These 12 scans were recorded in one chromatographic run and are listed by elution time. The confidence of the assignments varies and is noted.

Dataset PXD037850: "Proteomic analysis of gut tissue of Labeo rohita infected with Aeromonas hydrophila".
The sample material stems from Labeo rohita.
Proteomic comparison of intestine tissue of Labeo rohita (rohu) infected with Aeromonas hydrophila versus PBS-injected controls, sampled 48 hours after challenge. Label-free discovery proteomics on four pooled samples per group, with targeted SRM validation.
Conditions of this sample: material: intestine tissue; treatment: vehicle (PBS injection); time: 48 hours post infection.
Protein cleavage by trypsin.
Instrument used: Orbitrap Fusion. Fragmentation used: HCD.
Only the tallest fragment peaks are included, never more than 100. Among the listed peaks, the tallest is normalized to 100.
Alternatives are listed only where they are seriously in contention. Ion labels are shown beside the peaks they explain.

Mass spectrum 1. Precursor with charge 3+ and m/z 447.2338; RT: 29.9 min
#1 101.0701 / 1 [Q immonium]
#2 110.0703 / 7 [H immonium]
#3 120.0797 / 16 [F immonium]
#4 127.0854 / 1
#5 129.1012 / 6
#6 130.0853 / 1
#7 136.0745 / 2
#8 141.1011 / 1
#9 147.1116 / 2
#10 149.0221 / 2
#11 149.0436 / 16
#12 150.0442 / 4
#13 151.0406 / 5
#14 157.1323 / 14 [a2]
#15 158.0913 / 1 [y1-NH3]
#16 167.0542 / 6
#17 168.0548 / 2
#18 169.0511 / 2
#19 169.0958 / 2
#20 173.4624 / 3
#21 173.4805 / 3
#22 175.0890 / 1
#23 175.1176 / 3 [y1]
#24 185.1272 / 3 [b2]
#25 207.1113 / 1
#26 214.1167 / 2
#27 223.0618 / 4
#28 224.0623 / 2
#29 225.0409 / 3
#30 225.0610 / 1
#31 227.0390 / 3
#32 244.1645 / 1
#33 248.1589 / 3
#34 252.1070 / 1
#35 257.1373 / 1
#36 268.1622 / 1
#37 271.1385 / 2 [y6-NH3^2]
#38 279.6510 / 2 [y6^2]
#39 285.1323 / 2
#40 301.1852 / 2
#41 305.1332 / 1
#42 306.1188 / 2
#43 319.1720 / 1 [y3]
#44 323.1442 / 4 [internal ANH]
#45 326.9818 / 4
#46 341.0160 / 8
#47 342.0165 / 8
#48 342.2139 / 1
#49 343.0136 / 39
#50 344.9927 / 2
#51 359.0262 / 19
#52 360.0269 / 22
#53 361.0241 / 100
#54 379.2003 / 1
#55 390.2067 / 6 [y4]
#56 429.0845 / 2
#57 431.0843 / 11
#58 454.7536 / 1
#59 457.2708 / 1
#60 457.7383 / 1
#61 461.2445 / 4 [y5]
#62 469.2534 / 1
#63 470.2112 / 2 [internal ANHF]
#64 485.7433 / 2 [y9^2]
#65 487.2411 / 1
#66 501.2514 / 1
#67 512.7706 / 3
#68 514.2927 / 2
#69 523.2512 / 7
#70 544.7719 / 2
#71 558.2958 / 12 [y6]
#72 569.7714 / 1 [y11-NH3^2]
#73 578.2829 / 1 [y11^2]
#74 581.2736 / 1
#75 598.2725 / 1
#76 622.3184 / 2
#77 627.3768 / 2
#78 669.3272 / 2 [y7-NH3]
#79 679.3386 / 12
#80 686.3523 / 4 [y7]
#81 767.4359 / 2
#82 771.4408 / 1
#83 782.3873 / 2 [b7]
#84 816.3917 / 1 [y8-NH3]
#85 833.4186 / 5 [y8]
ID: ALANHFQPAAGSR
Assignment confidence: high, 99%
Elemental formula: C58H90N20O17
Explained intensity: 22%
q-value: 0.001
Taxon: Labeo rohita
Termini: one end was not made by the enzyme

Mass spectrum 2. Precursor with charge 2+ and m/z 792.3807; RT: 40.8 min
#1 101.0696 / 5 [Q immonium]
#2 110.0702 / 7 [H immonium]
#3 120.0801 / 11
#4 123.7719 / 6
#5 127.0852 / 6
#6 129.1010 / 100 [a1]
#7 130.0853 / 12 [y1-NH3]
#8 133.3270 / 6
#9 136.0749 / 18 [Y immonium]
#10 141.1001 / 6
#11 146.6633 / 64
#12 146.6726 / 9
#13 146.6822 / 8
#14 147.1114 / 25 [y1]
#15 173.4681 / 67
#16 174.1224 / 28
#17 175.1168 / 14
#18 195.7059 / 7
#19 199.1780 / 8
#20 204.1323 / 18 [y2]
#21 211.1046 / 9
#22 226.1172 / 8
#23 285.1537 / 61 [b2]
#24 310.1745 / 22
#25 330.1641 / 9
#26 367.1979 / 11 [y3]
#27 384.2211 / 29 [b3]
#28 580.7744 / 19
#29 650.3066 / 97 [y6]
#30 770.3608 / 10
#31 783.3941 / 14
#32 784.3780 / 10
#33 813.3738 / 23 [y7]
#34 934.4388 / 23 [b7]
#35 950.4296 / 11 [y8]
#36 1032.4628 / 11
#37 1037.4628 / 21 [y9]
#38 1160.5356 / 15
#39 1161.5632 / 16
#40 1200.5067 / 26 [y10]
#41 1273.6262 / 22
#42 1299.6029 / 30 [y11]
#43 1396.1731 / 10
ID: [+57.0215]-VQVYSHYPGEYGK
Assignment confidence: medium, 70%
Also possible: anything else, very low, 30%

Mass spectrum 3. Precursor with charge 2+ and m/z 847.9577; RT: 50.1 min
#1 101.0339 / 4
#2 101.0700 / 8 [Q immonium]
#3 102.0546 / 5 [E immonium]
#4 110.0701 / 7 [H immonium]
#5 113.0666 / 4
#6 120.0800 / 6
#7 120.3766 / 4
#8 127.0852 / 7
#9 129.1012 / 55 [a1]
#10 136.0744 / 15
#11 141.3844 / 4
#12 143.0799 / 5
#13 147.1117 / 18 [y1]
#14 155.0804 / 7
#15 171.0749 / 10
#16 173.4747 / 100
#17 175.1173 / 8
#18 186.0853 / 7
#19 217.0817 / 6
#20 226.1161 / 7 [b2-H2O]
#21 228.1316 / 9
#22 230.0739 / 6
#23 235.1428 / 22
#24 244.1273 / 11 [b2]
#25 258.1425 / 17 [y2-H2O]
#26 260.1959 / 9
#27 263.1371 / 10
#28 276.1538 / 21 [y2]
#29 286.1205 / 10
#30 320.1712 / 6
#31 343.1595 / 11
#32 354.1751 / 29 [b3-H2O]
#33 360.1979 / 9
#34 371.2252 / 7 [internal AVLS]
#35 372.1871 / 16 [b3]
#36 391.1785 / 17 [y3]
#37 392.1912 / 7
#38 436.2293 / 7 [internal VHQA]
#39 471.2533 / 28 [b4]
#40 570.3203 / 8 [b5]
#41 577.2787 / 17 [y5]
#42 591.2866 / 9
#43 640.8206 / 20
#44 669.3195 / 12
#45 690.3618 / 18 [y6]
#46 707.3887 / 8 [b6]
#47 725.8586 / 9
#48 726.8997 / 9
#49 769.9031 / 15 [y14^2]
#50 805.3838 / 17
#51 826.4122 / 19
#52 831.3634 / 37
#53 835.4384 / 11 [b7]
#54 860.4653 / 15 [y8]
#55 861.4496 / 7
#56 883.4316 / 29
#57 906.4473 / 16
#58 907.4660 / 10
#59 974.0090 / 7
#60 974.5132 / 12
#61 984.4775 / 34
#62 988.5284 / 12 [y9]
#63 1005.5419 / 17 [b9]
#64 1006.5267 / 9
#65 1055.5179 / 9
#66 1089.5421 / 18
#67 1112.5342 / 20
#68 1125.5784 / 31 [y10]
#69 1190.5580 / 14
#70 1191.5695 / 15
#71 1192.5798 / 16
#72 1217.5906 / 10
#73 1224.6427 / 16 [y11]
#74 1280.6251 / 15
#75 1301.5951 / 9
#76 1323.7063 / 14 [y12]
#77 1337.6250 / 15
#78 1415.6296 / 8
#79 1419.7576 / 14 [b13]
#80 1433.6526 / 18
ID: [+57.0215]-VSQVVHQAVLSVDEK
Assignment confidence: fairly high, 85%
Also possible: anything else, very low, 15%
Elemental formula: C73H123N21O25
Explained intensity: 39%
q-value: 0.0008
Taxon: Labeo rohita

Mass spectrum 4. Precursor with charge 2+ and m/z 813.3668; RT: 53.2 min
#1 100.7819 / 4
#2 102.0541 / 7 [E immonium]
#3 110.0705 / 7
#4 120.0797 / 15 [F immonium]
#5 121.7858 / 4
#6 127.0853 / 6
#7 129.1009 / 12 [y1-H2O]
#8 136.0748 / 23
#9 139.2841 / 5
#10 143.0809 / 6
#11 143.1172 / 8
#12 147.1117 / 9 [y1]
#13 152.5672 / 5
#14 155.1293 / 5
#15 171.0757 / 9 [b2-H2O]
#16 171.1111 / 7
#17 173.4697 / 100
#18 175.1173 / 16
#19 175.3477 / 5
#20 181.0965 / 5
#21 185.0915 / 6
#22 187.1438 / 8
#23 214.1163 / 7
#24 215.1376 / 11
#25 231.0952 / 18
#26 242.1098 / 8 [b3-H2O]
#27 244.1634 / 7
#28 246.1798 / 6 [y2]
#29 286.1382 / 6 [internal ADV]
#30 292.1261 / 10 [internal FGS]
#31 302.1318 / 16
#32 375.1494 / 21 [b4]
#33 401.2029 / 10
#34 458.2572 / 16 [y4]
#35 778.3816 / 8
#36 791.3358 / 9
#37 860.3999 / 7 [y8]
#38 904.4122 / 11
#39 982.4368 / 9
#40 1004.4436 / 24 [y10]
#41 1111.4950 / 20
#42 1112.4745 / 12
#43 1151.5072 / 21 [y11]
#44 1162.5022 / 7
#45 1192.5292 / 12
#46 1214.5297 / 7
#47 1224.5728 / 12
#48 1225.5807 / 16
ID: TSADVFGSSADEPDVK at M+1
Assignment confidence: fairly high, 90%
Elemental formula: C68H105N17O29
Explained intensity: 29%
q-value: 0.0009
Taxon: Labeo rohita

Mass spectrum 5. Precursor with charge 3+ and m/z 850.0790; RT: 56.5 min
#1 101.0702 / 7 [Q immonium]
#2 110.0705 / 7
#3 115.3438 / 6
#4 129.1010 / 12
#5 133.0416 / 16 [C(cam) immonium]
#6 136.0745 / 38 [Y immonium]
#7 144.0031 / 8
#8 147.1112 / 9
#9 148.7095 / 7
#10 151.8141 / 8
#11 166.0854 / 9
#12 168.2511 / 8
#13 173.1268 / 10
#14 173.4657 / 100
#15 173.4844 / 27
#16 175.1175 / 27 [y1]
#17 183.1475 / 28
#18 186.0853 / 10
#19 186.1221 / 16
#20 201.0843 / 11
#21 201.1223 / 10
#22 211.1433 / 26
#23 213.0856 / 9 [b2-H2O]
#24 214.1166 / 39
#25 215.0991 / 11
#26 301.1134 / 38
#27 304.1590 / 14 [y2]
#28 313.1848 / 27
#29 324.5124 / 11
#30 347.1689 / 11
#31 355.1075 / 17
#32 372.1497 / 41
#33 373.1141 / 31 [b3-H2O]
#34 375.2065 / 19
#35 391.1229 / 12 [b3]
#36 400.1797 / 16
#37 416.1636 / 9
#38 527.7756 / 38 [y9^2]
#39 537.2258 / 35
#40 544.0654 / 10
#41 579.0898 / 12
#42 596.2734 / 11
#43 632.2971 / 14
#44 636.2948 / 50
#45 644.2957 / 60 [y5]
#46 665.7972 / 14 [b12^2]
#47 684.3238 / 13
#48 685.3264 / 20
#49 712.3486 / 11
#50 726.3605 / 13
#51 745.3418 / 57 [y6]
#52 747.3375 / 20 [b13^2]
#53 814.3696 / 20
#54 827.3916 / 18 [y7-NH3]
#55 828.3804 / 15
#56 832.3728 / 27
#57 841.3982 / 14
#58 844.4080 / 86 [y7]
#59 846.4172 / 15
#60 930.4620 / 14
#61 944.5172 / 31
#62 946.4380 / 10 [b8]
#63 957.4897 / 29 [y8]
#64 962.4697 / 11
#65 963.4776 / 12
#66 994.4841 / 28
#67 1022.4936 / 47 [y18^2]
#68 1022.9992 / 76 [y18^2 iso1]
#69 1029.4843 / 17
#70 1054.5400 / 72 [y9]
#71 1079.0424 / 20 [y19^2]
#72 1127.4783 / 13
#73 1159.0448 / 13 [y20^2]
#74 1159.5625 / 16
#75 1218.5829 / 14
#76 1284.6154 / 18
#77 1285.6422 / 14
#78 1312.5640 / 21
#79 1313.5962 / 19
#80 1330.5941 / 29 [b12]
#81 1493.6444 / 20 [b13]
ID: ETC[+57.0215]LGQTRPATDYPLVTPNEER at M+1
Assignment confidence: high, 99%
Elemental formula: C107H171N31O39S
Explained intensity: 42%
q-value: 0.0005

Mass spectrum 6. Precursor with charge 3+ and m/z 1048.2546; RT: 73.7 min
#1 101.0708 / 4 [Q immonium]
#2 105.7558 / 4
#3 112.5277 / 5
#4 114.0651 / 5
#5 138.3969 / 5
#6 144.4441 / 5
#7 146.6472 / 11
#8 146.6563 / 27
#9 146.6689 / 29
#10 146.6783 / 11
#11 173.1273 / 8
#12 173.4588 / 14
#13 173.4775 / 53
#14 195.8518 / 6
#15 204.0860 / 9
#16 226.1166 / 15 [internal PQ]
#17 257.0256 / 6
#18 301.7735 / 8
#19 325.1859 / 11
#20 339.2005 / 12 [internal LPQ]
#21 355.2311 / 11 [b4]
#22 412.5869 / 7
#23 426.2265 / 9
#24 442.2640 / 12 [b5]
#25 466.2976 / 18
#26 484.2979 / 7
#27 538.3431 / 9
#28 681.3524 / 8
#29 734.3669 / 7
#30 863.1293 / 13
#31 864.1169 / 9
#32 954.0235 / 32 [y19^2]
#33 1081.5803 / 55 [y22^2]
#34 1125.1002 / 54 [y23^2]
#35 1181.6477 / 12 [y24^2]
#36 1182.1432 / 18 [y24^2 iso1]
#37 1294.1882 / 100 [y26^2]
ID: VLAASLPQISPSAPPPTASISPPPRPPGPVSR at M+1
Assignment confidence: low, 60%
Also possible: anything else, low, 40%

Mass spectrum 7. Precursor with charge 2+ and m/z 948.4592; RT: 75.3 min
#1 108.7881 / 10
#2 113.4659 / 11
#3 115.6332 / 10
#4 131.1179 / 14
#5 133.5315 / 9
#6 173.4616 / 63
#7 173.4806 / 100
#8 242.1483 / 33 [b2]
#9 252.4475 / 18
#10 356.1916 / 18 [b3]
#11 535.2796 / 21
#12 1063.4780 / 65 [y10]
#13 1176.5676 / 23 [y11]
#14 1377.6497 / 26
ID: LQNYAELPANMDGLSMK at M+1
Assignment confidence: fairly high, 90%
Elemental formula: C81H131N21O27S2
Explained intensity: 33%
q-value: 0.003
Taxon: Labeo rohita

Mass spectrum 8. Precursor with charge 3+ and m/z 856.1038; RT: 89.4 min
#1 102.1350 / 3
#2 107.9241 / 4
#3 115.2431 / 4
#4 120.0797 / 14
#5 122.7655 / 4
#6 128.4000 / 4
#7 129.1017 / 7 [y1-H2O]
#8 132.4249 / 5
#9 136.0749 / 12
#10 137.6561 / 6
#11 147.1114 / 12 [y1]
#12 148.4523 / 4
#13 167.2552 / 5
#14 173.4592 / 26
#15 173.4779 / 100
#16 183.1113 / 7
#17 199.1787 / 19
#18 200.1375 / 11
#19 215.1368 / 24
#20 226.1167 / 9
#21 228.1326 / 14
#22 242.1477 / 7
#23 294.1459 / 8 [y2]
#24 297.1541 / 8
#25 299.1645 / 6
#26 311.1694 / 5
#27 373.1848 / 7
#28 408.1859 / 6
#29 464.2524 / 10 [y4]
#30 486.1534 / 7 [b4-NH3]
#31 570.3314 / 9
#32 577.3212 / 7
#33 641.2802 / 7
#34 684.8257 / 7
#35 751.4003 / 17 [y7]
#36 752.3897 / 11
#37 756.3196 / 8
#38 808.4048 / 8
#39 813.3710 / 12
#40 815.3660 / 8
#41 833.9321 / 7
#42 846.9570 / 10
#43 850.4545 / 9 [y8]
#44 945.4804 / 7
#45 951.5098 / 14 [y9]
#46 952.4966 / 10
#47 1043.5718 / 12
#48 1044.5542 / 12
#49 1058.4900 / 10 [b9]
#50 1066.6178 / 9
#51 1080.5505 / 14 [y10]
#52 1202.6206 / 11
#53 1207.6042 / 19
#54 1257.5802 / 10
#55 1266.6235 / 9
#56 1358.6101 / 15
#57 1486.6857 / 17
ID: QMDQLNTLNIQSVETVSSLGIM[+15.9949]K at M+1
Assignment confidence: fairly high, 90%
Elemental formula: C107H185N29O39S2
Explained intensity: 17%
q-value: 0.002
Taxon: Labeo rohita

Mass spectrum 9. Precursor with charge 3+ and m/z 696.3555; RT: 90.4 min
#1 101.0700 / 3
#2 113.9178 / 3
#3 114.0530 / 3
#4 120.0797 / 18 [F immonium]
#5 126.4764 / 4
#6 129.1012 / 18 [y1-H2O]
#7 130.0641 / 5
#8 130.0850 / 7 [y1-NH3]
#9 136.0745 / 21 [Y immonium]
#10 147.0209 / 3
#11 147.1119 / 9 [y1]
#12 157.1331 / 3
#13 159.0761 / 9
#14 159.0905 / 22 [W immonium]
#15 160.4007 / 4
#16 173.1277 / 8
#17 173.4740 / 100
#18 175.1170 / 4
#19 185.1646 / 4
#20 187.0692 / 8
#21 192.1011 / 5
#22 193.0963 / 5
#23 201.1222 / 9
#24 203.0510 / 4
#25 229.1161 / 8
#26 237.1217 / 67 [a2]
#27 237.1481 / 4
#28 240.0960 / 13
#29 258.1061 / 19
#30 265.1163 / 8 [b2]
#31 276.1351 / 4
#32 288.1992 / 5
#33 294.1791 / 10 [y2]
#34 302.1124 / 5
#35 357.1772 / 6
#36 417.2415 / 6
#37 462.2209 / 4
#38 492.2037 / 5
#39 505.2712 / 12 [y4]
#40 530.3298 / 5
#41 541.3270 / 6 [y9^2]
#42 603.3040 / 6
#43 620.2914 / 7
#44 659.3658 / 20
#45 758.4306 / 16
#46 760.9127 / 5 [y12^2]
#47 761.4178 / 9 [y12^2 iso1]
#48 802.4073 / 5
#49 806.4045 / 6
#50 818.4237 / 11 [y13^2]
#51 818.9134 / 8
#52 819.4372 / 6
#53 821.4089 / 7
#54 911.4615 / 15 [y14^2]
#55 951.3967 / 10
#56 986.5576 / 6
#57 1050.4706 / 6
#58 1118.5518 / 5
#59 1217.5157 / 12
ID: TYWDFEYPRPLLPNFK at M+1
Assignment confidence: fairly high, 90%
Elemental formula: C103H140N22O25
Explained intensity: 38%
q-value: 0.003

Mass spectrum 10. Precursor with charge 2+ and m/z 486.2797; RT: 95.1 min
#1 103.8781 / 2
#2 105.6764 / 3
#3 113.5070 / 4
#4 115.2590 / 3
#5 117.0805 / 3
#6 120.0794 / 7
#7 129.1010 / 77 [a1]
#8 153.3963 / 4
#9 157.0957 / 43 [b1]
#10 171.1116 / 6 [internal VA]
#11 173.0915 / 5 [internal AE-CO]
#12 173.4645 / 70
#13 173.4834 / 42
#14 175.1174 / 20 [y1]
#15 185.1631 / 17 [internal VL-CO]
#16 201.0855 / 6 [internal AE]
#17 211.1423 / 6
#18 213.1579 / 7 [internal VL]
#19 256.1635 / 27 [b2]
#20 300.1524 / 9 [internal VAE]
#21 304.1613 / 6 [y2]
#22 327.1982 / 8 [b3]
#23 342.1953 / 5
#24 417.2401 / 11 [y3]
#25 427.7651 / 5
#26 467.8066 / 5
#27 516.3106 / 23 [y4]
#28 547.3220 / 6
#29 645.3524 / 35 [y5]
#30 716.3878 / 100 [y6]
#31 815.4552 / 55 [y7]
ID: [+43.0058]-IVAEVLER
Assignment confidence: fairly high, 90%
Elemental formula: C42H74N12O14
Explained intensity: 73%
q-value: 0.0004
Taxon: Labeo rohita

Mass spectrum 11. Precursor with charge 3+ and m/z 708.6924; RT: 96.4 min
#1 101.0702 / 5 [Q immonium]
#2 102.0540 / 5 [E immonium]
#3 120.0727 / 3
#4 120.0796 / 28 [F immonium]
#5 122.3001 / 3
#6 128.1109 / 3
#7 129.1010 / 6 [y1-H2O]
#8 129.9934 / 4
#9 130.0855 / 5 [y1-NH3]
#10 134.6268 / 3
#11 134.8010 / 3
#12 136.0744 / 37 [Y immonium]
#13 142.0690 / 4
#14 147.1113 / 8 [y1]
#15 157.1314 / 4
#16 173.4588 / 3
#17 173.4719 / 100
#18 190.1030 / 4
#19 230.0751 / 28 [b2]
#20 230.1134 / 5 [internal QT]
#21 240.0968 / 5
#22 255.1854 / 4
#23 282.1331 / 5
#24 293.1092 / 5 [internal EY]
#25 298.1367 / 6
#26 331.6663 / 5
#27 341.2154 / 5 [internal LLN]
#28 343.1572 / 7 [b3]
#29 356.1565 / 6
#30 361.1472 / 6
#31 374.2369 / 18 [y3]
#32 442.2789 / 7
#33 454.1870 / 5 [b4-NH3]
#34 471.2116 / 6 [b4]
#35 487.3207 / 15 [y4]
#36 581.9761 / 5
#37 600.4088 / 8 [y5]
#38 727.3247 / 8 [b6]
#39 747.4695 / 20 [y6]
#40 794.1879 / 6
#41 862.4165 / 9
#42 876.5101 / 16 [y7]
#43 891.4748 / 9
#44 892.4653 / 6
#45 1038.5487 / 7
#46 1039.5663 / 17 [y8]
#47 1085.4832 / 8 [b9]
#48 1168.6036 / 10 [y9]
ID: NN[+0.9840]IQQQTQEYEFLLNIK
Assignment confidence: low, 55%
Also possible: N[+0.9840]NIQQQTQEYEFLLNIK, low, 40%
Taxon: Labeo rohita

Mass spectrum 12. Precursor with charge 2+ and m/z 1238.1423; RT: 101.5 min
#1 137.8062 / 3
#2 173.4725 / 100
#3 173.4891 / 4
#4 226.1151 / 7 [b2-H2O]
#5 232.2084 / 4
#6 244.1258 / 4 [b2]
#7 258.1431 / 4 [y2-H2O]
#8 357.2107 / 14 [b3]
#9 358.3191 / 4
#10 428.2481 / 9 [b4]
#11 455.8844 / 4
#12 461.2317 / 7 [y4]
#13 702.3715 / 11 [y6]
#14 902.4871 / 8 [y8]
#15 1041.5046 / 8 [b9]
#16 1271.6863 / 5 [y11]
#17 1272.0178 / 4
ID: [+43.0058]-SILAQEDQLYQLQSILQANEK
Assignment confidence: low, 40%
Also possible: anything else, low, 60%